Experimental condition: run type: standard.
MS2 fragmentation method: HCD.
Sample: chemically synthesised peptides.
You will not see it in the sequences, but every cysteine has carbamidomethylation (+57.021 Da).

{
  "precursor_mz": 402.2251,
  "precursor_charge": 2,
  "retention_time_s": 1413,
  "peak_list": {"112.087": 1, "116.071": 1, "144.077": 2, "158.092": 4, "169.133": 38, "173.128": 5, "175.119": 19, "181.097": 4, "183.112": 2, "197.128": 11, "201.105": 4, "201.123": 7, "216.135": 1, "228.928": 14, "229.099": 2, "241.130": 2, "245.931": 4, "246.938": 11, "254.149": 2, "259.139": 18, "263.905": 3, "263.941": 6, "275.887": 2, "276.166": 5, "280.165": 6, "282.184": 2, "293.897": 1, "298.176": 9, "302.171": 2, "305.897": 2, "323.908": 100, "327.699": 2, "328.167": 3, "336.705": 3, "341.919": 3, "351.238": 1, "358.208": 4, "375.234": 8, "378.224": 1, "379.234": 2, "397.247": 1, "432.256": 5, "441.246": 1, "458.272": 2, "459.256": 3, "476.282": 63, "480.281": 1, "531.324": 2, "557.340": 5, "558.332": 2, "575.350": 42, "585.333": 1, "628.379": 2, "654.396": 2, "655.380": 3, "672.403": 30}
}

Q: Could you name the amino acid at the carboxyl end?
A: Arginine, symbol R.

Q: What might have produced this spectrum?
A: MPVTVTR (prob. 0.99)

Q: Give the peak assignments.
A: 112.09 [imm R-NH3], 158.09 [y1-NH3], 169.13 [internal PV-CO], 173.13 [internal VT-CO], 175.12 [y1], 183.11 [internal VT-H2O], 197.13 [internal PV], 201.11 [a2], 201.12 [internal VT], 229.10 [b2], 259.14 [y2-NH3], 276.17 [y2], 280.17 [internal PVT-H2O], 298.18 [internal PVT], 302.17 [internal TVT], 327.70 [y6-H2O 2+], 328.17 [b3], 336.71 [y6 2+], 358.21 [y3-NH3], 375.23 [y3], 397.25 [internal PVTV], 458.27 [y4-H2O], 459.26 [y4-NH3], 476.28 [y4], 557.34 [y5-H2O], 575.35 [y5], 654.40 [y6-H2O], 655.38 [y6-NH3], 672.40 [y6]

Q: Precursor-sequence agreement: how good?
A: We calculate m/z 402.2258, so the error is -1.8 ppm.

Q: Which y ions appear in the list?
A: y1, y2, y3, y4, y5 and y6.

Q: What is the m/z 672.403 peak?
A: Identity of m/z 672.403: y6 - the last 6 residues (PVTVTR), charge 1+.

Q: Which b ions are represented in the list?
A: b2 and b3.